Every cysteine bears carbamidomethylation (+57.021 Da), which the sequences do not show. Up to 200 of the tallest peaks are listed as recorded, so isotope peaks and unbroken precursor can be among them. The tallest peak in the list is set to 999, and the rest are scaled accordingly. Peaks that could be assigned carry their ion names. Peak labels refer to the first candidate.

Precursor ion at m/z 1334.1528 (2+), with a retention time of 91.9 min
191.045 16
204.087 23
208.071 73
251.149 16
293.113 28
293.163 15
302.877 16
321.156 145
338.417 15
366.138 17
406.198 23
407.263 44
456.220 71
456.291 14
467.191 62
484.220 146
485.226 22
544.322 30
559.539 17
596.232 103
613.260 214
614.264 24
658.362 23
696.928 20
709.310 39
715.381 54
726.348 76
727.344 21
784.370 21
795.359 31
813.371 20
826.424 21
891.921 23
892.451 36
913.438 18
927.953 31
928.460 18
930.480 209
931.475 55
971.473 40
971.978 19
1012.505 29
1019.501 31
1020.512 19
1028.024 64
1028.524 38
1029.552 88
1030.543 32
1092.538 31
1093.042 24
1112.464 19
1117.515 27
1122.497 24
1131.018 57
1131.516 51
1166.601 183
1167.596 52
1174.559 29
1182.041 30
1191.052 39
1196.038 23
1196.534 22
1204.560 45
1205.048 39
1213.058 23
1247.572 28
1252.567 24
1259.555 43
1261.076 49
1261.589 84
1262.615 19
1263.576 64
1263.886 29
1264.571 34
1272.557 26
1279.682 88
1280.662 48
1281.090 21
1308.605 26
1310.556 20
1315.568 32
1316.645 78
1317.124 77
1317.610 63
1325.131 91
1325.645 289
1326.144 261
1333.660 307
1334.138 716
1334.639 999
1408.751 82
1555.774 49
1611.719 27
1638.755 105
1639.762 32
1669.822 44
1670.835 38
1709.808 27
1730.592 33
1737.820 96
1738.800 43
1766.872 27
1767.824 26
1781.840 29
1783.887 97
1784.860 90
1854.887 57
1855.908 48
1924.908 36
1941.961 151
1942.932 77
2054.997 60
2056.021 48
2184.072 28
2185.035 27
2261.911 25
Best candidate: no peptide assigned

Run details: Origin (species): Mus musculus. Conditions of this sample: strain: C57BL/6; material: jejunum enterocytes. enzyme=trypsin. Peptide fragmentation: HCD.